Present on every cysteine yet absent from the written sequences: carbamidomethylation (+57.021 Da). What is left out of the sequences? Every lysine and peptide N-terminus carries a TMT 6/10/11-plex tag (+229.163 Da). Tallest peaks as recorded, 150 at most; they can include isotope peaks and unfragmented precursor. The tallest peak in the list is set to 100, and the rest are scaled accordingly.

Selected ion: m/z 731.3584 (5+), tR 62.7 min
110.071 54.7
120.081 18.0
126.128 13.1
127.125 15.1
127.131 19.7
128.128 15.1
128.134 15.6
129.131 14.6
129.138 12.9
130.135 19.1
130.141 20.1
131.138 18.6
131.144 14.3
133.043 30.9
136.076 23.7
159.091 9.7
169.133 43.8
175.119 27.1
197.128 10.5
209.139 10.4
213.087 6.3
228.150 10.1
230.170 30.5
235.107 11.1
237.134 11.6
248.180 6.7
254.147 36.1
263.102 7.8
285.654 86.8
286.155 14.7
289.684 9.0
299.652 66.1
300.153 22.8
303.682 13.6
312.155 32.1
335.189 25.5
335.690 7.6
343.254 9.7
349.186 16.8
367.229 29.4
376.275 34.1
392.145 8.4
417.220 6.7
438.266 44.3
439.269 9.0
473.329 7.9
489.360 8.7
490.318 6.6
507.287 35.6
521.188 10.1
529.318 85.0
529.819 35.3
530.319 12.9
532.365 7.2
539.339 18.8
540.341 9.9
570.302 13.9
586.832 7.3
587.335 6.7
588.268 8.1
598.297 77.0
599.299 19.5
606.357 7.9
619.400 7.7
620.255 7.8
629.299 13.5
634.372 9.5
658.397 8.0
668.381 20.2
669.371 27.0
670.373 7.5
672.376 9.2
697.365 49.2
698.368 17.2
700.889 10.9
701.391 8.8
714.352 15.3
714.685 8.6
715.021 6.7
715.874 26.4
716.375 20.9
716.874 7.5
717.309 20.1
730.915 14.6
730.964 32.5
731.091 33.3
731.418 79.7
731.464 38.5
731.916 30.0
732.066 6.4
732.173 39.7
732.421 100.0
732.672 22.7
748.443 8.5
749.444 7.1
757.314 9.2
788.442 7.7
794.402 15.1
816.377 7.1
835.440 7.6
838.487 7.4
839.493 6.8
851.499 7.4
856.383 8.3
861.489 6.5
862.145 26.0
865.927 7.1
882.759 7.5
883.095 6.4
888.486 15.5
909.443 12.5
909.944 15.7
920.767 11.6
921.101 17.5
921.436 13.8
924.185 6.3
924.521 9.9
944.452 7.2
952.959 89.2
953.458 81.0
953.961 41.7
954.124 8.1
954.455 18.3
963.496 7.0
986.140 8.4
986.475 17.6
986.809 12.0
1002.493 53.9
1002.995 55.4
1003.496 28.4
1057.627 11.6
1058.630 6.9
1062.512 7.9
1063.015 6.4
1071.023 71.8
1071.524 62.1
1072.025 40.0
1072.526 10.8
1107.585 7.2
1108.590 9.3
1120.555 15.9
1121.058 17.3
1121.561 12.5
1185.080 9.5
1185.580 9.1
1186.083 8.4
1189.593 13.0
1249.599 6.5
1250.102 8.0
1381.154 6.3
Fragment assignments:
175.119: y1 +R
788.442: y7
1057.627: y9 +IR
529.318: y9^2+
586.832: y10^2+ +D
715.874: y12^2+ +EE
865.927: y15^2+ +NAD
909.443: y16^2+ +S
952.959: y17^2+ +S
1002.493: y18^2+ +V
1071.023: y19^2+ +H
714.352: y19^3+
1120.555: y20^2+ +V
1185.080: y21^2+ +E
1249.599: y22^2+ +E
920.767: y24^3+ +DF
986.140: y26^3+ +PV
367.229: b1 +H
438.266: b2 +A
598.297: b3 +C
299.652: b3^2+
697.365: b4 +V
349.186: b4^2+
944.452: y17-NH3^2+
1062.512: y19-NH3^2+
570.302: a3
669.371: a4
169.133: VP-CO internal
197.128: VP internal
209.139: VH-CO internal
235.107: DF-CO internal
237.134: VH internal
263.102: DF internal
312.155: PVD internal
392.145: DFE internal
521.188: DFEE internal
588.268: PVDFE internal
717.309: PVDFEE internal
110.071: Imm-H
120.081: Imm-F
133.043: Imm-C(cam)
230.170: whole tag
126.128: reporter
127.125: reporter
127.131: reporter
128.128: reporter
128.134: reporter
129.131: reporter
129.138: reporter
130.135: reporter
130.141: reporter
131.138: reporter
131.144: reporter
300.153: b3^2+ isotope
439.269: b2 isotope
529.819: y9^2+ isotope
530.319: y9^2+ 2nd isotope
587.335: y10^2+ isotope
599.299: b3 isotope
670.373: a4 isotope
698.368: b4 isotope
714.685: y19^3+ isotope
715.021: y19^3+ 2nd isotope
716.375: y12^2+ isotope
716.874: y12^2+ 2nd isotope
909.944: y16^2+ isotope
921.101: y24^3+ isotope
921.436: y24^3+ 2nd isotope
953.458: y17^2+ isotope
953.961: y17^2+ 2nd isotope
954.455: y17^2+ 3rd isotope
986.475: y26^3+ isotope
986.809: y26^3+ 2nd isotope
1002.995: y18^2+ isotope
1003.496: y18^2+ 2nd isotope
1058.630: y9 isotope
1063.015: y19-NH3^2+ isotope
1071.524: y19^2+ isotope
1072.025: y19^2+ 2nd isotope
1072.526: y19^2+ 3rd isotope
1121.058: y20^2+ isotope
1121.561: y20^2+ 2nd isotope
1185.580: y21^2+ isotope
1186.083: y21^2+ 2nd isotope
1250.102: y22^2+ isotope
Interpretation: HACVPVDFEEVHVSSNADEEDIRNAIMAIR (prob. 0.99)
Mods: only the fixed ones
Chemical formula: C152[13C]4H247N44[15N]O52S2
Matched intensity: 64%
Cleavages seen: 18 of 29
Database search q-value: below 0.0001
Species: Mus musculus

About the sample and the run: The sample was sourced from Mus musculus. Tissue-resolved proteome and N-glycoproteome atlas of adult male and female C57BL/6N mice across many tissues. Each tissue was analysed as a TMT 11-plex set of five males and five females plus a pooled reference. The sample: strain: C57BL/6N; sex: male and female mixed in TMT set. Protein digestion was performed with trypsin. Instrument: Orbitrap Exploris 240; fragmentation: HCD.